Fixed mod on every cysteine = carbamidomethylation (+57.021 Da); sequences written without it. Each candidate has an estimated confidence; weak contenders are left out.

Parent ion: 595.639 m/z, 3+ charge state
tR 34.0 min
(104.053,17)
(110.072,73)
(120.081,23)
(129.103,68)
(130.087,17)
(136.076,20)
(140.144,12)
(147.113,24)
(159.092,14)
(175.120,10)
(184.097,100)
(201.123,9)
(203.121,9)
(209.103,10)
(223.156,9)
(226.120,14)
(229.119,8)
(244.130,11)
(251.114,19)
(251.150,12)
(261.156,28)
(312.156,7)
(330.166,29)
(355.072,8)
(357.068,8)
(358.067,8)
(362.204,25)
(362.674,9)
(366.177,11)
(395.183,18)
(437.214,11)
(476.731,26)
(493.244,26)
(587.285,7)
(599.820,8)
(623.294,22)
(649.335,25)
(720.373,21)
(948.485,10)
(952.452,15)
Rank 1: TK[Succinyl]WAHLDIAGVMTNK [probable]
Modifications: succinylation on K2
Chemical formula: C79H125N21O24S
Share of listed intensity explained: 71%
Cleavages seen: 11 of 14
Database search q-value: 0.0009
Protein: Cytosol aminopeptidase (Lap3, Q9CPY7)
Precursor neutral mass: 1783.895 Da
Cleavage: one end was not made by the enzyme
Order not shown by the fragments: T1-K2, W3-A4, G10-V11
Assigned peaks: 110.072 [immonium H]; 129.103 [y1-18]; 330.166 [b2]; 261.156 [y2]; 476.731 [b7^2]; 493.244 [y4]; 362.204 [y3]; 649.335 [y6]; 147.113 [y1]; 623.294 [int. K[Succinyl]WAH]; 720.373 [y7]; 395.183 [int. WAH]; 104.053 [immonium M]; 130.087 [y1-17]; 952.452 [b7]; 159.092 [immonium W]; 251.150 [int. HL]; 244.130 [y2-17]; 437.214 [int. AHLD]; 366.177 [int. HLD]; 209.103 [int. AH]; 948.485 [y9]; 362.674 [b5^2]; 223.156 [int. HL-28]; 201.123 [int. LD-28]; 599.820 [y11^2]; 229.119 [int. LD]; 587.285 [b4]; 312.156 [b2-18]

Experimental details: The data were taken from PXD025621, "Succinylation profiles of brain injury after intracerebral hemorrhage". Sample source (organism): Mus musculus. Recorded for this sample: strain: C57BL/6; material: brain tissue; treatment: sham (saline injection); time: 3 days after surgery; extract: succinyllysine-enriched peptides. Protease: trypsin. The measurements used Q Exactive HF as the mass spectrometer and HCD for fragmentation.